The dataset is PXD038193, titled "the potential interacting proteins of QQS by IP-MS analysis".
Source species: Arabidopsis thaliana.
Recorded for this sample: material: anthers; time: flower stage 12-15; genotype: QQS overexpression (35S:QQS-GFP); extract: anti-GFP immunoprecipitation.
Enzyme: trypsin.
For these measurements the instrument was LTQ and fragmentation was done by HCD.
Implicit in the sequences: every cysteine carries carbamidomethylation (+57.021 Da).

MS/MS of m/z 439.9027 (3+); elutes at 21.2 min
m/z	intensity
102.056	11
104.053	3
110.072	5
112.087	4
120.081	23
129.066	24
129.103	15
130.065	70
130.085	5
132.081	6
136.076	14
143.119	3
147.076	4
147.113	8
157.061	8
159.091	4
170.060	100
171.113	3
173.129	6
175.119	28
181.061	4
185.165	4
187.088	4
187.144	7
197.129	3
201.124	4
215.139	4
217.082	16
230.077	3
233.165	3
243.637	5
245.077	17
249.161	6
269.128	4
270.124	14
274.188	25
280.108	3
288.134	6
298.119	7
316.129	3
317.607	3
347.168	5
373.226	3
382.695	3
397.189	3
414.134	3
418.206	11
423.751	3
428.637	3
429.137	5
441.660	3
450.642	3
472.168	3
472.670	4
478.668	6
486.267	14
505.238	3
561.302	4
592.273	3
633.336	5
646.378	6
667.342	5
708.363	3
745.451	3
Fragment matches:
147.113  y1
646.378  y5
745.451  y6
373.226  y6²⁺
423.751  y7²⁺
230.077  b2
129.103  y1-H2O
130.085  y1-NH3
102.056  immonium E
Peptide call: NDELTVEELKK
ID confidence: 0.90
Chemical formula: C56H96N14O22; Calculated mass: 1316.6824 Da; Precursor error: +3.0 ppm; Backbone bonds with an ion: 5 of 10; Observed mass: 1316.686 Da